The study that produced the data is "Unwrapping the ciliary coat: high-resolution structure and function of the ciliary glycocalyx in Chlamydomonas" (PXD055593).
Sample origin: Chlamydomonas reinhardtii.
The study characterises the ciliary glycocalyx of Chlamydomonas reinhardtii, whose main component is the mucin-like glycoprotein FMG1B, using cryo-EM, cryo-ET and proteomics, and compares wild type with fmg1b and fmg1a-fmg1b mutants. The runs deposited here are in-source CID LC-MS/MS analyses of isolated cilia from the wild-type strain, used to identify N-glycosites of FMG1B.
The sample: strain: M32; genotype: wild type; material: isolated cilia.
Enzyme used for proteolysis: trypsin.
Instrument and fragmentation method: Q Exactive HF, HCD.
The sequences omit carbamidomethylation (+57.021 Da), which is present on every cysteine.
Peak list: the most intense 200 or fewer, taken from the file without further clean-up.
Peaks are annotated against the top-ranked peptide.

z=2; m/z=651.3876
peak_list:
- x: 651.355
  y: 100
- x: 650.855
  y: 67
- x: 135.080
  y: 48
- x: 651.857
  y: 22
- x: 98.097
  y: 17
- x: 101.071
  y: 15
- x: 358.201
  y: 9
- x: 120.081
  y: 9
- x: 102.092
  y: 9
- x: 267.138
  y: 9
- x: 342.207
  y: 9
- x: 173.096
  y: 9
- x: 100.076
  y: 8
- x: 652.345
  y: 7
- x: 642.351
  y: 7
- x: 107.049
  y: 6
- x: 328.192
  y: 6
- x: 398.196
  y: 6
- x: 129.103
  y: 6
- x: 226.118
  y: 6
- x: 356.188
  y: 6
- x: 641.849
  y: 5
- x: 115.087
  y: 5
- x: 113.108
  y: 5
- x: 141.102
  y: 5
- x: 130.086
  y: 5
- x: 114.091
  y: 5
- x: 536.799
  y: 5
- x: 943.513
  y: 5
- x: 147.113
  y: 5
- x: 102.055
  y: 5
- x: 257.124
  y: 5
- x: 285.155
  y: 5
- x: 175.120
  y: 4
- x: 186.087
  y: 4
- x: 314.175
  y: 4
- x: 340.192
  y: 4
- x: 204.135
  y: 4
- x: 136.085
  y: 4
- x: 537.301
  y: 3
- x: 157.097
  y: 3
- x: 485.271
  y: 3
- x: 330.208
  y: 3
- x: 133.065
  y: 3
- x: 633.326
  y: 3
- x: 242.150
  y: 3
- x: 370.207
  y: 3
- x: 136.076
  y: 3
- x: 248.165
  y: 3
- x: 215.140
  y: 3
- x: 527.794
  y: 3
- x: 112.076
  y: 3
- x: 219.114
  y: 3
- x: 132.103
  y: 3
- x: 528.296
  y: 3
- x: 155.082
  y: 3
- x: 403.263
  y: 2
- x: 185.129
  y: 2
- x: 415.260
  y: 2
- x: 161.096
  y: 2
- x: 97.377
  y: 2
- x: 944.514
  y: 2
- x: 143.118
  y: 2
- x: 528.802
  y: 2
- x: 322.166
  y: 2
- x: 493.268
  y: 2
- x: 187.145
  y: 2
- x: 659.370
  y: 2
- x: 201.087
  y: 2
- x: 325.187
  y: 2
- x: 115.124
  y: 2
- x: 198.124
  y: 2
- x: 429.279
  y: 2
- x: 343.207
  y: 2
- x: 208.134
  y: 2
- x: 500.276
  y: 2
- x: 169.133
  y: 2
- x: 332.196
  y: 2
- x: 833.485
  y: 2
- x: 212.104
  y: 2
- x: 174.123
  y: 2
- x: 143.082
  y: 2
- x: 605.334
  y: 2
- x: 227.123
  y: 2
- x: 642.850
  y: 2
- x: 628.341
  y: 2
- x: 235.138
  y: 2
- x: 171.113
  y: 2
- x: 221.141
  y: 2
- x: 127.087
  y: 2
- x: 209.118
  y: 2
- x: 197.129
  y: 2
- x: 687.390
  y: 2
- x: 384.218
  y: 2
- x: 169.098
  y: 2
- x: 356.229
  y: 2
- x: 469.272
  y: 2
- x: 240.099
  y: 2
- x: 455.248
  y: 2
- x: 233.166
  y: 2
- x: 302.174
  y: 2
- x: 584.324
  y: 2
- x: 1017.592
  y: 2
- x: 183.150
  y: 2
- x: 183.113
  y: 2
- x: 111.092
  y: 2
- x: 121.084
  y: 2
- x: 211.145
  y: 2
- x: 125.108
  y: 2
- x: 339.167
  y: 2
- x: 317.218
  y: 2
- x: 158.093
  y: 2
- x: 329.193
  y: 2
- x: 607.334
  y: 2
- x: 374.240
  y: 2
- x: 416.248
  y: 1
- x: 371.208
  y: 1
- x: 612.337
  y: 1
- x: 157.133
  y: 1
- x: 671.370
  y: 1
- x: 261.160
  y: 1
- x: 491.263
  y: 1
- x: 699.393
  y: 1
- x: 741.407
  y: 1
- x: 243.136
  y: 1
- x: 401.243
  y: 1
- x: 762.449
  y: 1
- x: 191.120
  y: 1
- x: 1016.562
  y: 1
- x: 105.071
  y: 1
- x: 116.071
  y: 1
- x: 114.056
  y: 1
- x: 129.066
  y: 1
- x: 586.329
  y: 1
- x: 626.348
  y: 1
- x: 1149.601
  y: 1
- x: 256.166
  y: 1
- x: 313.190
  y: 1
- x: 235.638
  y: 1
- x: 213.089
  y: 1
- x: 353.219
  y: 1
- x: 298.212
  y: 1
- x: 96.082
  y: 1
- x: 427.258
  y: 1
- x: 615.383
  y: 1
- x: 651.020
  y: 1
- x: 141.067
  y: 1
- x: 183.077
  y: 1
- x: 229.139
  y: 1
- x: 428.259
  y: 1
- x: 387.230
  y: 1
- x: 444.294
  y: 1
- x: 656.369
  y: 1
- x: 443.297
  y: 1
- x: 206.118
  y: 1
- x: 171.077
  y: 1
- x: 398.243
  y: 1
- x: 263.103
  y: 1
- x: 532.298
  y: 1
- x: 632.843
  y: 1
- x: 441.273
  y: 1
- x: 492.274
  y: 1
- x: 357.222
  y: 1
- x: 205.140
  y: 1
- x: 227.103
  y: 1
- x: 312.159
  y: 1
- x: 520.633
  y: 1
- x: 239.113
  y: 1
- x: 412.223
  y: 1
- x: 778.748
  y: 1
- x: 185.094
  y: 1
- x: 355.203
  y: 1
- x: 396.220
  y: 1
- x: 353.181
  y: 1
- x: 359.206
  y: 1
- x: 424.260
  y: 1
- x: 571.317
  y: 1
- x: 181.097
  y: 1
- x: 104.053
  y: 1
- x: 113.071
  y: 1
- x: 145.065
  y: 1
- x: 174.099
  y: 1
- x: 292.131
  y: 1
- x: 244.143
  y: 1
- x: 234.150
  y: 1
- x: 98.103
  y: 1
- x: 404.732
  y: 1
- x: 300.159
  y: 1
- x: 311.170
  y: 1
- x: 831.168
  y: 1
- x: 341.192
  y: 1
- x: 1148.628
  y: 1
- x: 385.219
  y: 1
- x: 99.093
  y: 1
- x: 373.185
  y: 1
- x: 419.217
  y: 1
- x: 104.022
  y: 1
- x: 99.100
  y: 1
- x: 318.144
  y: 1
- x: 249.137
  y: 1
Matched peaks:
* 101.071 = immonium Q
* 120.081 = immonium F
* 129.103 = a2
* 356.188 = b4
* 130.086 = y1-NH3
* 147.113 = y1
* 285.155 = b3
* 157.097 = b2
* 485.271 = y4-NH3
* 833.485 = y7
* 687.390 = b7
* 356.229 = y3-H2O
* 469.272 = b5
* 1017.592 = y9
* 121.084 = immonium F isotope
* 339.167 = b4-NH3
* 374.240 = y3
* 762.449 = y6
* 615.383 = y5
Peptide candidates:
1. VGQALAFLQQVK (low, 55%)
Measured neutral mass: 1300.761 Da